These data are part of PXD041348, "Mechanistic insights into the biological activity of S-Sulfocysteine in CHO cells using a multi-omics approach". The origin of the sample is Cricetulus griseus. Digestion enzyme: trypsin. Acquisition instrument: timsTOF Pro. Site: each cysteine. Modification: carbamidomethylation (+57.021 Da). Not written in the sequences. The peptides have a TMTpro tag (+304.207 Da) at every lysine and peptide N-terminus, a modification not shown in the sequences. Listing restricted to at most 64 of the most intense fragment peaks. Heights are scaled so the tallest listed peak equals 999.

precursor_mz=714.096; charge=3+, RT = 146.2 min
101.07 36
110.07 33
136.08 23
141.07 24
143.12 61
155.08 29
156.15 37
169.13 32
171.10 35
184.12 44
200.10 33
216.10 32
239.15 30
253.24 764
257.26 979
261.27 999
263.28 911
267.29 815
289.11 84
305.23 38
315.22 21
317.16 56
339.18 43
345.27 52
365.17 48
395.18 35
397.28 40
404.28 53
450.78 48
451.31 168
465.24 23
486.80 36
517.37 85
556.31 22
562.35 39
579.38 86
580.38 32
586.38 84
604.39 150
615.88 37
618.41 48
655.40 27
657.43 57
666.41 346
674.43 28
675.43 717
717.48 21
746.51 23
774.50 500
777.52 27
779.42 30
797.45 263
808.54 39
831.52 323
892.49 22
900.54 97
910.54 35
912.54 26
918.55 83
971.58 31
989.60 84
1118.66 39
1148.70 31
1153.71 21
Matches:
* VLSAVGSAQLLMSQK - 0.99
Monoisotopic mass: 2139.2583 Da
Intensity explained: 35%
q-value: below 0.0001
Species: Cricetulus griseus
Residues whose order the peaks leave open: Q9-L10
Fragment matches: b(4) at 675.43; b(5) at 774.50; y(3) at 666.41; b(6) at 831.52; y(4) at 797.45; y(1) at 451.31; b(3) at 604.39; b(7)-H2O at 900.54; y(2) at 579.38; b(2) at 517.37; b(3)-H2O at 586.38; b(8) at 989.60; b(7) at 918.55; b(4)-H2O at 657.43; b(1) at 404.28; y(2)-NH3 at 562.35; y(5) at 910.54; b(8)-H2O at 971.58; a(5) at 746.51